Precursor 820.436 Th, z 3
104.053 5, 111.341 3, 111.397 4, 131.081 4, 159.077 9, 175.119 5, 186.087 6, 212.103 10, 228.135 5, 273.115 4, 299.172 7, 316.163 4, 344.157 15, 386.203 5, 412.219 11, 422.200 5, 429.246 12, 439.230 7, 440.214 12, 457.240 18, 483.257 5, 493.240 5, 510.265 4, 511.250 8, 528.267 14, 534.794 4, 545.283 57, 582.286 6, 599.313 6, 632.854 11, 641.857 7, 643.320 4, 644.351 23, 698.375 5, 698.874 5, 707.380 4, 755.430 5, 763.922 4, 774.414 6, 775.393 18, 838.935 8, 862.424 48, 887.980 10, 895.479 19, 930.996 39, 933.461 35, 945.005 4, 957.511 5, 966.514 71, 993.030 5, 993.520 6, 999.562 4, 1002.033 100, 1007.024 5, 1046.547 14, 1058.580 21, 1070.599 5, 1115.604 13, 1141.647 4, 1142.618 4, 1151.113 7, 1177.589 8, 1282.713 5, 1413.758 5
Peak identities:
y1 +R: 175.119
y4 +PSW: 545.283
y5 +V: 644.351
y6 +M: 775.393
y7 +S: 862.424
y8 +A: 933.461
y9 +L: 1046.547
y10 +M: 1177.589
y13(2+) +RLT: 774.414
y14(2+) +E: 838.935
y15(2+) +L: 895.479
y16(2+) +A: 930.996
y17(2+) +A: 966.514
y18(2+) +A: 1002.033
y19(2+) +L: 1058.580
y20(2+) +N: 1115.604
y21(2+) +A: 1151.113
b2 +AS: 159.077
b4 +AN: 344.157
b5 +L: 457.240
b7 +AA: 599.313
b11(2+): 534.794
b13 +LT: 1282.713
b13(2+): 641.857
b14 +M: 1413.758
b14(2+): 707.380
b15(2+) +L: 763.922
y17-H2O(2+): 957.511
y18-H2O(2+): 993.030
y18-NH3(2+): 993.520
b3-H2O: 212.103
b5-H2O: 439.230
b5-NH3: 440.214
b6-H2O: 510.265
b6-NH3: 511.250
b7-NH3: 582.286
b13-H2O(2+): 632.854
b14-H2O(2+): 698.375
a2: 131.081
a4: 316.163
a5: 429.246
int AN: 186.087
int NL: 228.135
int ANL: 299.172
int SANL: 386.203
immonium M: 104.053
b14-H2O(2+) isotope: 698.874
Peptide call: ASANLAAALERLTMLASMVPSWR (0.99)
Monoisotopic mass: 2458.2825 Da
Cleavages seen: 18 of 22
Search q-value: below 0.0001
Protein: Enolase C-terminal domain-containing protein (Amuc_1816, B2UN23)
Residues: 122-144
Order not shown by the fragments: A1-S2, L12-T13, P20-W22

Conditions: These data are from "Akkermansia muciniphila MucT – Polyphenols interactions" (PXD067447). The sample material stems from Akkermansia muciniphila ATCC BAA-835. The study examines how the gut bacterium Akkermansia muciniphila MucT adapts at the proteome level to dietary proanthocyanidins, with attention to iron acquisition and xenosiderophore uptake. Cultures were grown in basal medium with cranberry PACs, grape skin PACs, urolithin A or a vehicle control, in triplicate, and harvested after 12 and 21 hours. Conditions of this sample: strain: MucT (ATCC BAA-835); material: cells; medium: basal medium; treatment: vehicle control; time: 12 h. Protein cleavage by trypsin. MS instrument: Orbitrap Exploris 480 | fragmentation: HCD.